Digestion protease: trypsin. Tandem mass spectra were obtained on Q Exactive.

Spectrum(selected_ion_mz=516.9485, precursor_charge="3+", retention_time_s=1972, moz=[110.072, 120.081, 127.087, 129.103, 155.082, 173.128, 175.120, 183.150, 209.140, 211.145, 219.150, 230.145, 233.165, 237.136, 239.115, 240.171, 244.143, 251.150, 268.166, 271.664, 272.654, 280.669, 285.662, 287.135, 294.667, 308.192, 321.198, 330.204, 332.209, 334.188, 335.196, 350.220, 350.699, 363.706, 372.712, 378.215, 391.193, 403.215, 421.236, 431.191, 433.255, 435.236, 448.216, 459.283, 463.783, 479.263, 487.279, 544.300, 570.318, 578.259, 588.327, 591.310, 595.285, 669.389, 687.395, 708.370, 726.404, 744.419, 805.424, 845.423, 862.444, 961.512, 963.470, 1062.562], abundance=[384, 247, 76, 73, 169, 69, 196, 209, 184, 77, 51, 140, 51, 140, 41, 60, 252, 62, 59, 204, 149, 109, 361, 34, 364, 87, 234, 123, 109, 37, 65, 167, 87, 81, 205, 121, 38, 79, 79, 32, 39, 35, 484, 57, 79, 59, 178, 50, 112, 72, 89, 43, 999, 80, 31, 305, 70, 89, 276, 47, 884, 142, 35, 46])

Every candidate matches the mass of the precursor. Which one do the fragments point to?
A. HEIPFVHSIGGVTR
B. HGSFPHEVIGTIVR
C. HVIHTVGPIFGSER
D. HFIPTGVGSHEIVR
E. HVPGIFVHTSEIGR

C

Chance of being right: 99%
What each peak is:
* 110.072 = H immonium
* 120.081 = F immonium
* 127.087 = int(GP-CO)
* 155.082 = int(GP)
* 175.120 = y1+
* 183.150 = int(PI-CO)
* 209.140 = a2+
* 211.145 = int(PI)
* 237.136 = b2+
* 239.115 = int(HT)
* 244.143 = b4++
* 251.150 = int(IH)
* 268.166 = int(GPI)
* 285.662 = b5-H2O++
* 287.135 = y2-NH3+
* 294.667 = b5++
* 332.209 = b3-H2O+
* 335.196 = b6-H2O++
* 350.220 = b3+
* 363.706 = b7-H2O++
* 372.712 = b7++
* 391.193 = y3+
* 403.215 = y7++
* 421.236 = b8++
* 431.191 = y4-NH3+
* 448.216 = y4+
* 459.283 = a4+
* 487.279 = b4+
* 570.318 = b5-H2O+
* 578.259 = y5-NH3+
* 588.327 = b5+
* 591.310 = y11-H2O++
* 595.285 = y5+
* 669.389 = b6-H2O+
* 687.395 = b6+
* 708.370 = y6+
* 726.404 = b7-H2O+
* 744.419 = b7+
* 805.424 = y7+
* 845.423 = y8-NH3+
* 862.444 = y8+
* 961.512 = y9+
* 1062.562 = y10+